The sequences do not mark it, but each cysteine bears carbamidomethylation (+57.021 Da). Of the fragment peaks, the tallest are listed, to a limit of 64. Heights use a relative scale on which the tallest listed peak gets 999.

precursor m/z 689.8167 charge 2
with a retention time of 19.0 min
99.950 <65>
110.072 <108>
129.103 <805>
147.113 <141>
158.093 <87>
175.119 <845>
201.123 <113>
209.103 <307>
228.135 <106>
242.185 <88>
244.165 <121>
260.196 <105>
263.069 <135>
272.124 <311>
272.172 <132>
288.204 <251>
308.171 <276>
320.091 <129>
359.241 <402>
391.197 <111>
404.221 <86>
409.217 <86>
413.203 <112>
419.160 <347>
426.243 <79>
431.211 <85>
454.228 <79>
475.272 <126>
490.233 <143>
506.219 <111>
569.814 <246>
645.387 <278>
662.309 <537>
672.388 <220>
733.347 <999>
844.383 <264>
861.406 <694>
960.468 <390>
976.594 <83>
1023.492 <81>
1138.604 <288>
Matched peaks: y(7)+ 733.347 | y(1)+ 175.119 | a(2)+ 129.103 | y(8)+ 861.406 | y(6)+ 662.309 | y(9)+ 960.468 | b(4)+ 419.160 | b(3)+ 272.124 | y(8)-NH3+ 844.383 | int DM(+15.99) 263.069 | int GDM(+15.99) 320.091 | y(4)+ 506.219 | y(3)+ 391.197 | int VQ 228.135 | y(1)-NH3+ 158.093 | y(8)++ 431.211 | b(5)-CH4SO+ 454.228
Best candidate: VGDM(+15.99)VQAGVDSER
Probability correct: 0.99
Modifications: oxidation on M4
Mass error: -0.4 ppm
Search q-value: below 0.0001
Observed mass: 1377.619 Da
Order taken from the database: V1-D3, G8-V9, S11-E12

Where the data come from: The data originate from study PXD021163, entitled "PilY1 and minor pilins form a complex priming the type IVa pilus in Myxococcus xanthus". The sample material stems from Myxococcus xanthus DK 1622. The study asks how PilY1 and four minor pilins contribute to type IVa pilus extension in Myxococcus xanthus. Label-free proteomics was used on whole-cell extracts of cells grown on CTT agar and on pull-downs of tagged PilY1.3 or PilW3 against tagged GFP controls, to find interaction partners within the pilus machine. The protease here was trypsin. Data were collected on Q Exactive.